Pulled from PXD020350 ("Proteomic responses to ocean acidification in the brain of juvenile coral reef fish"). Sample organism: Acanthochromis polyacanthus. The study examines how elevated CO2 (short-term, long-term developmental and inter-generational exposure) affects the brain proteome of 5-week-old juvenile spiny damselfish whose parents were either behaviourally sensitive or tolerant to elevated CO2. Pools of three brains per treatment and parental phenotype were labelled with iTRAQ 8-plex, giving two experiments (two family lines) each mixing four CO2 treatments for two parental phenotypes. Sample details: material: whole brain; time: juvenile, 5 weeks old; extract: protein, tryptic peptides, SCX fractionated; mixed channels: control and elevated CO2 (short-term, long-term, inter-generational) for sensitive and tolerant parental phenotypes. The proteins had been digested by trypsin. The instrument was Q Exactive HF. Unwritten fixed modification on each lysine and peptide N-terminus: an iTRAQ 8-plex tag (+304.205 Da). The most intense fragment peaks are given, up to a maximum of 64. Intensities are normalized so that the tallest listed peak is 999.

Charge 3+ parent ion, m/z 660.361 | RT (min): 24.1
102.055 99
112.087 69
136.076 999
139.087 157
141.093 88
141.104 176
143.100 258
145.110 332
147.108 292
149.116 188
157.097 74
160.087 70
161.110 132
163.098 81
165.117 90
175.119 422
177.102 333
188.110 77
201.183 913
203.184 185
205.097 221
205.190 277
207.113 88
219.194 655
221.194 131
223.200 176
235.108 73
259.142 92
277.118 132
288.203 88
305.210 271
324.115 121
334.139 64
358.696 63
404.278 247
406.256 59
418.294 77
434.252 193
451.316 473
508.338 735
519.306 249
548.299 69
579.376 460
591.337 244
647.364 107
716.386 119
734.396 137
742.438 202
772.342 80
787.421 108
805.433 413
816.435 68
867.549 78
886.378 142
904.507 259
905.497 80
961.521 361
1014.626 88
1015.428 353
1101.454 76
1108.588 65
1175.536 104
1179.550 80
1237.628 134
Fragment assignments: 451.316 [y1 +K]; 508.338 [y2 +G]; 579.376 [y3 +A]; 742.438 [y4 +Y]; 404.278 [b1 +V]; 519.306 [b2 +D]; 647.364 [b3 +Q]; 734.396 [b4 +S]; 805.433 [b5 +A]; 904.507 [b6 +V]; 961.521 [b7 +G]; 1108.588 [b8 +F]; 1237.628 [b9 +E]; 716.386 [b4-H2O]; 787.421 [b5-H2O]; 334.139 [internal GFE]; 102.055 [immonium E]; 136.076 [immonium Y]; 305.210 [cleaved tag]
Match: VDQSAVGFEYAGK (confidence 0.99)
PTMs: only the fixed ones
Formula: C75[13C]14H139N21[15N]2O27
Matched intensity: 41%
Bond coverage: 12 of 12
Observed mass: 1978.061 Da